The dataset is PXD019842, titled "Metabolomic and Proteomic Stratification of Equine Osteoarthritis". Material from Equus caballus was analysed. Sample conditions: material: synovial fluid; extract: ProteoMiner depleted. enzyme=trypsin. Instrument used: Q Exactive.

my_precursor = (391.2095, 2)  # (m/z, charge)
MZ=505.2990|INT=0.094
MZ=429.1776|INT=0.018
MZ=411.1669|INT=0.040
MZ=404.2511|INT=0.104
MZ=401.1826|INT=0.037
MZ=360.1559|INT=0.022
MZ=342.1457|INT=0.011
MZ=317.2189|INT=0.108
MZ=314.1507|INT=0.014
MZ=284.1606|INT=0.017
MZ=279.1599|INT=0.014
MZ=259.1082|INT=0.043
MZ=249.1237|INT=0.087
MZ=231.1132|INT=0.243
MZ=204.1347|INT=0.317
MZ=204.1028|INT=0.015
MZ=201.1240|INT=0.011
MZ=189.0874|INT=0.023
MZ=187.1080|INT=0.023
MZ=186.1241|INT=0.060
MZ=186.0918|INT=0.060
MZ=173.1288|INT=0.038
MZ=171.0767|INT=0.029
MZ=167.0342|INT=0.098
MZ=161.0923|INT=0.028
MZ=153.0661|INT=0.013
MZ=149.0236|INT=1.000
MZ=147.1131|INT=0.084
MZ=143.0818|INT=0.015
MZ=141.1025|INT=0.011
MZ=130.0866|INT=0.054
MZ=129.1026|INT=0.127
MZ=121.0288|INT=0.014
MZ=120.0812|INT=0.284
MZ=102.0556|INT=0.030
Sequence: EFTSLGK
Match probability: 99%
PTMs: none | Elemental formula: C35H56N8O12 | Monoisotopic mass: 780.4018 Da | Explained intensity: 45% | Cleavages seen: 5 of 6 | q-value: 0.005 | Source protein: Vitamin D-binding protein (GC, F6T0P6) | Protein positions: 45-51 | Observed mass: 780.404 Da | Residues whose order the peaks leave open: E1-F2
Fragment assignments: 102.0556 = a1, 120.0812 = imm F, 129.1026 = y1-18, 130.0866 = y1-17, 147.1131 = y1, 186.1241 = y2-18, 187.1080 = y2-17, 204.1347 = y2, 249.1237 = a2, 259.1082 = b2-18, 317.2189 = y3, 360.1559 = b3-18, 404.2511 = y4, 505.2990 = y5